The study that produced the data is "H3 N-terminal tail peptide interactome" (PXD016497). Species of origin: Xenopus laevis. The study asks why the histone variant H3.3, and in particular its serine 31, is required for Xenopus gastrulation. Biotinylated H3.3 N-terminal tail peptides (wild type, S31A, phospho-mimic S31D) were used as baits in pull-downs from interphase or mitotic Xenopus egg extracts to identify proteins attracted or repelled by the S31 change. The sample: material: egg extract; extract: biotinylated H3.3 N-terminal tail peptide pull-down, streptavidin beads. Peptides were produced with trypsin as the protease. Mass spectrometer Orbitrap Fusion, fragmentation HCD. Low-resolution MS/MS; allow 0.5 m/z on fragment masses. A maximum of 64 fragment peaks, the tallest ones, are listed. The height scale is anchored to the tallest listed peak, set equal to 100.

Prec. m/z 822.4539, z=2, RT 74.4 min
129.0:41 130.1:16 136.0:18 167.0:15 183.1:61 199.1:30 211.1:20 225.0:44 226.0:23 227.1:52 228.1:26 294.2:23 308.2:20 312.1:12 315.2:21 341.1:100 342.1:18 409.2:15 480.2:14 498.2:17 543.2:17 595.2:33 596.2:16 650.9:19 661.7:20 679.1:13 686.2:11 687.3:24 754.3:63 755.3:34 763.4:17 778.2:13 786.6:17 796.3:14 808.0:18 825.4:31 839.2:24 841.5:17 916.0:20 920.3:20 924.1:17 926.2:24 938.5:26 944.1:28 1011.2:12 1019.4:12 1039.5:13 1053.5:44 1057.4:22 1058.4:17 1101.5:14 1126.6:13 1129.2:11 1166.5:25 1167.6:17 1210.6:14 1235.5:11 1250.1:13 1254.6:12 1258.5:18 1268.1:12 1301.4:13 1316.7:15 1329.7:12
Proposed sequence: LNSYLDLAPNPSLVK
How sure: 0.99
PTMs: none; Elemental formula: C75H122N18O23; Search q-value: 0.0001
Fragment annotation: 129.0: y1-H2O; 136.0: Y immonium; 211.1: b2-NH3; 315.2: b3; 341.1: y3-H2O; 543.2: y5; 754.3: y7; 755.3: y7 13C; 825.4: y8; 938.5: y9; 1053.5: y10; 1101.5: b10; 1166.5: y11; 1167.6: y11 13C; 1329.7: y12